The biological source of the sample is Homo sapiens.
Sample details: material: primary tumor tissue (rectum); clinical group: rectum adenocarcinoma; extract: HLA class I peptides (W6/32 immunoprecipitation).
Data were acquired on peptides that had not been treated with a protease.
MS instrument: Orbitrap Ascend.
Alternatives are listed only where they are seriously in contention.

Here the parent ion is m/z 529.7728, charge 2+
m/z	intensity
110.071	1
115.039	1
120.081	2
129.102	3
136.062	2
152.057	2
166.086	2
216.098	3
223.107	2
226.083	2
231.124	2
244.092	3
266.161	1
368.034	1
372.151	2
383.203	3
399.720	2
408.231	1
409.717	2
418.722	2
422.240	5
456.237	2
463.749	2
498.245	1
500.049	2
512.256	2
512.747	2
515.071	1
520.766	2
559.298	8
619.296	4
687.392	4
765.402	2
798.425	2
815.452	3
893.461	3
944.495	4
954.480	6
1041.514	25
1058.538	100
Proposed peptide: NEQKHKAGF
Certainty: very high, 99%
Other candidates: nothing close
Molecular formula: C46H71N15O14; Calculated mass: 1057.5305 Da; Backbone bonds with an ion: 8 of 8; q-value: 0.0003; Protein match: Talin-1 (TLN1, Q9Y490); Order taken from the database: none
Fragment matches: 166.086 y1, 223.107 y2, 422.240 y4, 559.298 y5, 687.392 y6, 815.452 y7, 408.231 y7²⁺, 944.495 y8, 244.092 b2, 372.151 b3, 765.402 b6, 383.203 b6²⁺, 418.722 b7²⁺, 893.461 b8, 798.425 y7-NH3, 399.720 y7-NH3²⁺, 463.749 y8-H2O²⁺, 226.083 b2-H2O, 619.296 b5-H2O, 409.717 b7-H2O²⁺, 216.098 a2, 520.766 parent-H2O²⁺, 1058.538 parent, 110.071 immonium H, 120.081 immonium F